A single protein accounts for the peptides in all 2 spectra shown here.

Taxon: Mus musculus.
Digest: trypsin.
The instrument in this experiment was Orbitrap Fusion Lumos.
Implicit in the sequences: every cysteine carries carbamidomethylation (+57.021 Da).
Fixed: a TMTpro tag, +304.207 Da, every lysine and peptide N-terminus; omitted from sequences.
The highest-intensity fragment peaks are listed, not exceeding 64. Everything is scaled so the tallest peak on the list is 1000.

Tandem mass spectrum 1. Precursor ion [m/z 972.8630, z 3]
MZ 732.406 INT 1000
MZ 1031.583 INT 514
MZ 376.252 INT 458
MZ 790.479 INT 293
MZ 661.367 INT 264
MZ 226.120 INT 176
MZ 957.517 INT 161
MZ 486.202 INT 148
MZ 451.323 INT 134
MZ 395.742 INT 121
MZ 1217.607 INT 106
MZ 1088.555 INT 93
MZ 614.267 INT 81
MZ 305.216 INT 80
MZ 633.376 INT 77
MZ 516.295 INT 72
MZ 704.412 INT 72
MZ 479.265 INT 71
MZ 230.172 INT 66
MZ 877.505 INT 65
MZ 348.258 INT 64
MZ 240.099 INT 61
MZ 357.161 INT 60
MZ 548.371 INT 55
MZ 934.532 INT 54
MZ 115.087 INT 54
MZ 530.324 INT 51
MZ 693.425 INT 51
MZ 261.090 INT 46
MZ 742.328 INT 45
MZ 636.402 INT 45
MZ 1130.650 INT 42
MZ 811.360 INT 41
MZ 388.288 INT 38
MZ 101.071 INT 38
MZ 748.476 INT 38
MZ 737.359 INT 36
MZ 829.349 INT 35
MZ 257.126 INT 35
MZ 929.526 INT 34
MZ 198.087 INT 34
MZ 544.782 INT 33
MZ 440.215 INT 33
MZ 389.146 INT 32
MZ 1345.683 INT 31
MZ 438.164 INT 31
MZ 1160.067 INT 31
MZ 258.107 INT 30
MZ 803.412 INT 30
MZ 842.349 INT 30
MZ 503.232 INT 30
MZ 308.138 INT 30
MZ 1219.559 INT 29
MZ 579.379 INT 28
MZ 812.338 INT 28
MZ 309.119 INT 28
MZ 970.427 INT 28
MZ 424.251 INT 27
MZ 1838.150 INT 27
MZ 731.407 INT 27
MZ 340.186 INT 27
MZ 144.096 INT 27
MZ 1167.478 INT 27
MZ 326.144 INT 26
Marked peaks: 101.07 is Q immonium, 226.12 is internal-PQ, 240.10 is internal-EQ-18, 257.13 is internal-QQ, 258.11 is internal-EQ, 261.09 is internal-ME, 305.22 is tag ion, 348.26 is a1, 357.16 is internal-PQM, 376.25 is b1, 395.74 is y5(2+), 451.32 is y1, 486.20 is internal-PQME, 516.30 is y8(2+), 530.32 is b3, 579.38 is y2, 633.38 is a4, 636.40 is y3, 661.37 is b4, 693.43 is y4, 704.41 is a5, 732.41 is b5, 790.48 is y5, 877.51 is y6, 929.53 is a7, 934.53 is y7, 957.52 is b7, 1031.58 is y8, 1088.56 is b8, 1130.65 is y9, 1217.61 is b9
Proposed sequence: APGMAPQMEQQSLLVPGSPGGQK, probability 99%

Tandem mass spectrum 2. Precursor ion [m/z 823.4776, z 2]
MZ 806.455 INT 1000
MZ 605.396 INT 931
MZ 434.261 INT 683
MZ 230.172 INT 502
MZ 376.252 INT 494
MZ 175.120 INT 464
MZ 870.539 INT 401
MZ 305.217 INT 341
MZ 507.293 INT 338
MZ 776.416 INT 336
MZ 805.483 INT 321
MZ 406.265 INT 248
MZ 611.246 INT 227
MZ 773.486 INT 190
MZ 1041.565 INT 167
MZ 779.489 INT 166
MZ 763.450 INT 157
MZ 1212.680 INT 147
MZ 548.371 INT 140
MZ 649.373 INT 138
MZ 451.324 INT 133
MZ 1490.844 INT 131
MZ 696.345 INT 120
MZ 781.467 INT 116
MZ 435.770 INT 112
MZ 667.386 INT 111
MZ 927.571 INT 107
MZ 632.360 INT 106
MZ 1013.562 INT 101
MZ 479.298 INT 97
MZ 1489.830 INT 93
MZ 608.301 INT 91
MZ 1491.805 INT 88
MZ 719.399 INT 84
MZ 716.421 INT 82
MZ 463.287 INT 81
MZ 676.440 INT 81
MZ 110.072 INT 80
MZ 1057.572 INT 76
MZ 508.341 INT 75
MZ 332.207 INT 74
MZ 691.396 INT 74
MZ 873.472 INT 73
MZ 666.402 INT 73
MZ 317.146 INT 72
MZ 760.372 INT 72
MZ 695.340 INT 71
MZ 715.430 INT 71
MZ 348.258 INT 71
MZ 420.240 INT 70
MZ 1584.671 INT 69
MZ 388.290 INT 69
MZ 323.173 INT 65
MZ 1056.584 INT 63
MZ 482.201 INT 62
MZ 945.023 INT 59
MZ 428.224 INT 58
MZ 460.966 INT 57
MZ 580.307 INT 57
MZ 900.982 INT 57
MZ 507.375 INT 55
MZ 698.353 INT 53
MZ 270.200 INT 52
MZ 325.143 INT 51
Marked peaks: 305.22 is tag ion, 323.17 is internal-GPPA, 406.27 is a1, 434.26 is b1, 435.77 is y6(2+), 451.32 is y1, 508.34 is y2, 605.40 is y3, 632.36 is b3, 676.44 is y4, 691.40 is a4, 719.40 is b4, 773.49 is y5, 776.42 is b5, 870.54 is y6, 873.47 is b6, 927.57 is y7, 1013.56 is a8, 1041.57 is b8, 1212.68 is y10
Proposed sequence: EPTSGPPAPGK, probability 99%

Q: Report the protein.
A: Centrosomal protein of 170 kDa protein B (Cep170b, Q80U49).